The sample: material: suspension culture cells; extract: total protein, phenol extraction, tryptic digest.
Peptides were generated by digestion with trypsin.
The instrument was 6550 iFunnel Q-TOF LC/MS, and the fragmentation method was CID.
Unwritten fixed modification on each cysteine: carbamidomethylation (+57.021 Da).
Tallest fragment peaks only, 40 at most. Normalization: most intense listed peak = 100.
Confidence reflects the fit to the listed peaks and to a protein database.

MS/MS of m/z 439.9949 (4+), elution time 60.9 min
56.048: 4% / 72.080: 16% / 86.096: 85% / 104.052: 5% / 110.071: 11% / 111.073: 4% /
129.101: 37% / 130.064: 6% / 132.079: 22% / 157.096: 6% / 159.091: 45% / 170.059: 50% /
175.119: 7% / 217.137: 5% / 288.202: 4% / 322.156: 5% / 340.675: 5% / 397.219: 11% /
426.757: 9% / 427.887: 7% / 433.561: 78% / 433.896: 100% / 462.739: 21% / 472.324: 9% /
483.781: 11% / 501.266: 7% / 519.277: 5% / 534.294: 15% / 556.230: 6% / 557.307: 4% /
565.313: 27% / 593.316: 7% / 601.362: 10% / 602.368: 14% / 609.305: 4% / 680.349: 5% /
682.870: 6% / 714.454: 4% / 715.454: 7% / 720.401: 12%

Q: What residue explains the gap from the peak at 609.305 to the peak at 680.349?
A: Here the gap is 71.044, a match for alanine (A) with its residue mass of 71.037.

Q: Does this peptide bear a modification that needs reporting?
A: No, none to report.

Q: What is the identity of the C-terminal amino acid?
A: Lysine, symbol K.

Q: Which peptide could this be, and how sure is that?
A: GVVHIDVIMLAHNPGGK [firm, 99%]

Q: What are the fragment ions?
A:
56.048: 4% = ? / 72.080: 16% = Imm-V / 86.096: 85% = Imm-L/I / 104.052: 5% = Imm-M / 110.071: 11% = Imm-H / 111.073: 4% = ? /
129.101: 37% = a2 / 130.064: 6% = ? / 132.079: 22% = ? / 157.096: 6% = b2 / 159.091: 45% = ? / 170.059: 50% = ? /
175.119: 7% = ? / 217.137: 5% = ? / 288.202: 4% = ? / 322.156: 5% = ? / 340.675: 5% = y7^2 / 397.219: 11% = y8^2 /
426.757: 9% = ? / 427.887: 7% = ? / 433.561: 78% = ? / 433.896: 100% = ? / 462.739: 21% = y9^2 / 472.324: 9% = ? /
483.781: 11% = ? / 501.266: 7% = y14^3 / 519.277: 5% = y10^2 / 534.294: 15% = y15^3 / 556.230: 6% = ? / 557.307: 4% = ? /
565.313: 27% = ? / 593.316: 7% = ? / 601.362: 10% = ? / 602.368: 14% = ? / 609.305: 4% = y6 / 680.349: 5% = y7 /
682.870: 6% = y13^2 / 714.454: 4% = ? / 715.454: 7% = ? / 720.401: 12% = b7